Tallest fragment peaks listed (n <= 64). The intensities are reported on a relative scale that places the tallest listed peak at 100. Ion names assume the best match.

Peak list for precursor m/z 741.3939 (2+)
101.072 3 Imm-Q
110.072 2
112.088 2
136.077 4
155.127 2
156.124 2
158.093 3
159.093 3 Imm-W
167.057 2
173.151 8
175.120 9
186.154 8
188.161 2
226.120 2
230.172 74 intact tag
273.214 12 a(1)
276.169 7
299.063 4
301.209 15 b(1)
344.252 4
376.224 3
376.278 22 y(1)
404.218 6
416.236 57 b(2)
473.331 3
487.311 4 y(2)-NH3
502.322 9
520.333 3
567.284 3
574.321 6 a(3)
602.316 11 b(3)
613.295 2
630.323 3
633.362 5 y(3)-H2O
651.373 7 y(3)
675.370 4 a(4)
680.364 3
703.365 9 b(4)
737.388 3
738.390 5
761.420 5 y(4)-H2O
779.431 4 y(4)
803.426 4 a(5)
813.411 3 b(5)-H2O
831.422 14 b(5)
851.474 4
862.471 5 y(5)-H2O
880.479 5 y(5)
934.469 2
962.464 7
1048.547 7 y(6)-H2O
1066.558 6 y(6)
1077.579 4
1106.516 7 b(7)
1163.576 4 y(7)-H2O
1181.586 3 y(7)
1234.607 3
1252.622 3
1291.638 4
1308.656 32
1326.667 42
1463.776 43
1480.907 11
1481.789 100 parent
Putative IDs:
* (+229.16)-ADWTQM(+15.99)QK(+229.16), probability 99%
Formula: C59[13C]8H106N14[15N]2O19S; Precursor error: -1.2 ppm; Intensity explained: 60%; Cleavages seen: 6 of 7; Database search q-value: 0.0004; Measured neutral mass: 1480.773 Da

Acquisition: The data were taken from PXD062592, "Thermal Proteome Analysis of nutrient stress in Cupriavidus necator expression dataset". Source organism: Cupriavidus necator H16. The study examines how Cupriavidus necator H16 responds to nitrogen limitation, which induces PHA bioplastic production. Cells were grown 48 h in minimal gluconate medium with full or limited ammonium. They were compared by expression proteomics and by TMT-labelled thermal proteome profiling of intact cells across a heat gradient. Experimental condition: strain: H16; material: cells. Digestion: trypsin. What were the spectra measured on? Q Exactive. These are deconvoluted peaks, so an ion of higher charge, the precursor included, can appear at its 1+ m/z.